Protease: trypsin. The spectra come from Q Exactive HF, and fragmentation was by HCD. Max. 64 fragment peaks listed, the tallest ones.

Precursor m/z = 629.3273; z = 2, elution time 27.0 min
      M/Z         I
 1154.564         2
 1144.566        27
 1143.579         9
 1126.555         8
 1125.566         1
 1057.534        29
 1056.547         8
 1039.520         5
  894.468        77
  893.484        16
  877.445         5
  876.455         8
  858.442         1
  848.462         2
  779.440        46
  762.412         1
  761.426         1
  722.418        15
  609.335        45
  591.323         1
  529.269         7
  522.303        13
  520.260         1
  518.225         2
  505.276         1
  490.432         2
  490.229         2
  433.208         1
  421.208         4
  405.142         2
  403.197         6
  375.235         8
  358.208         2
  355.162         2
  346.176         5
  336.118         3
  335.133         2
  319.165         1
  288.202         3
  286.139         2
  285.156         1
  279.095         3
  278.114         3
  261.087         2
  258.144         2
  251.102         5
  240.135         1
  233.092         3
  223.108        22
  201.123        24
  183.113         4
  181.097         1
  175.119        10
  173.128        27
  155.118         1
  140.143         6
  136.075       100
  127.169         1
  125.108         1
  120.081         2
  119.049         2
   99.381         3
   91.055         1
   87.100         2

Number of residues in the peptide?
11 residues long.

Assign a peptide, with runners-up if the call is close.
{"ISYN[Deamidated]GLSFSIR": 0.99}

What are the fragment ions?
175.119 -> y_1, 288.202 -> y_2, 375.235 -> y_3, 522.303 -> y_4, 609.335 -> y_5, 722.418 -> y_6, 779.440 -> y_7, 894.468 -> y_8, 1057.534 -> y_9, 529.269 -> y_9++, 1144.566 -> y_10, 201.123 -> b_2, 358.208 -> y_3-NH3, 505.276 -> y_4-NH3, 591.323 -> y_5-H2O, 761.426 -> y_7-H2O, 762.412 -> y_7-NH3, 876.455 -> y_8-H2O, 877.445 -> y_8-NH3, 1039.520 -> y_9-H2O, 520.260 -> y_9-H2O++, 1126.555 -> y_10-H2O, 183.113 -> b_2-H2O, 346.176 -> b_3-H2O, 518.225 -> b_5-H2O, 173.128 -> a_2, 223.108 -> int(SY-CO), 233.092 -> int(SY-H2O), 240.135 -> int(GLS-H2O), 251.102 -> int(SY), 258.144 -> int(GLS), 286.139 -> int(N[Deamidated]GL), 336.118 -> int(YN[Deamidated]G), 120.081 -> immonium F, 136.075 -> immonium Y

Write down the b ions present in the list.
b2.

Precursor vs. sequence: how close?
The error is 0.0 ppm, given a calculated m/z of 629.3273.

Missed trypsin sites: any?
None were missed.

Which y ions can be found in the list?
y1, y2, y3, y4, y5, y6, y7, y8, y9 and y10.